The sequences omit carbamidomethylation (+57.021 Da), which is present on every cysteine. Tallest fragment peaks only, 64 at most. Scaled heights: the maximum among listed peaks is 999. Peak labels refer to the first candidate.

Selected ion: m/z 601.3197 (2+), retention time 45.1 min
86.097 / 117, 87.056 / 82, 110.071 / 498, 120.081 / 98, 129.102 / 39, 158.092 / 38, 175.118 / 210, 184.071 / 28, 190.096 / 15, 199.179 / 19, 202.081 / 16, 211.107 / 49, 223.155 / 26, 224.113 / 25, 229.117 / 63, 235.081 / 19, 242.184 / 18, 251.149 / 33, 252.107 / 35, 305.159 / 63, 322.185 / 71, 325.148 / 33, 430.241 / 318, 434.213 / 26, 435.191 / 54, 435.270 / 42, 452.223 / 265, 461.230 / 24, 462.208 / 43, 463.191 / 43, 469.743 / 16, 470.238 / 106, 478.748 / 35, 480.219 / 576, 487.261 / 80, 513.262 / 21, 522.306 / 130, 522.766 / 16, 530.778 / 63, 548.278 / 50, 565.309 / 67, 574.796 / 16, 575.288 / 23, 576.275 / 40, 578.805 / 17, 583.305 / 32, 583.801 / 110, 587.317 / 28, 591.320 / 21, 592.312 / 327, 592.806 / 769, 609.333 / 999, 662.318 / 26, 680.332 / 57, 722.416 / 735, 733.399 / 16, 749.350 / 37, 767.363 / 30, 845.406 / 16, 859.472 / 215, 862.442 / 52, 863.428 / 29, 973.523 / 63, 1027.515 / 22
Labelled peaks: {"175.118": "y1", "322.185": "y2", "435.270": "y3", "522.306": "y4", "609.333": "y5", "722.416": "y6", "859.472": "y7", "430.241": "y7^2", "973.523": "y8", "487.261": "y8^2", "530.778": "y9^2", "229.117": "b2", "480.219": "b4", "680.332": "b6", "767.363": "b7", "1027.515": "b9", "158.092": "y1-NH3", "305.159": "y2-NH3", "591.320": "y5-H2O", "478.748": "y8-NH3^2", "211.107": "b2-H2O", "325.148": "b3-H2O", "462.208": "b4-H2O", "463.191": "b4-NH3", "575.288": "b5-H2O", "576.275": "b5-NH3", "662.318": "b6-H2O", "749.350": "b7-H2O", "862.442": "b8-H2O", "863.428": "b8-NH3", "452.223": "a4", "592.312": "precursor-H2O^2", "592.806": "precursor-NH3^2", "184.071": "internal SN-H2O", "202.081": "internal SN", "223.155": "internal HI-CO", "224.113": "internal NH-CO", "251.149": "internal HI", "252.107": "internal NH", "86.097": "immonium L/I", "87.056": "immonium N", "110.071": "immonium H", "120.081": "immonium F"}
Best hit: [+27.9949]-LSNHISSLFR
Probability correct: 85%
Theoretical neutral mass: 1200.6251 Da
Precursor error: -0.2 ppm
Protein: Glucose-6-phosphate 1-dehydrogenase (G6PD, P11413)
Precursor neutral mass: 1200.625 Da

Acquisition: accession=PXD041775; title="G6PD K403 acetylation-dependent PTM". In terms of species, the sample is from Homo sapiens. Sample conditions: strain: HEK293T; material: immunoprecipitated Flag-tagged G6PD (gel band); extract: anti-Flag immunoprecipitation, in-gel tryptic digest. The sample was digested using trypsin. MS2 spectra: HCD, acquired on Q Exactive.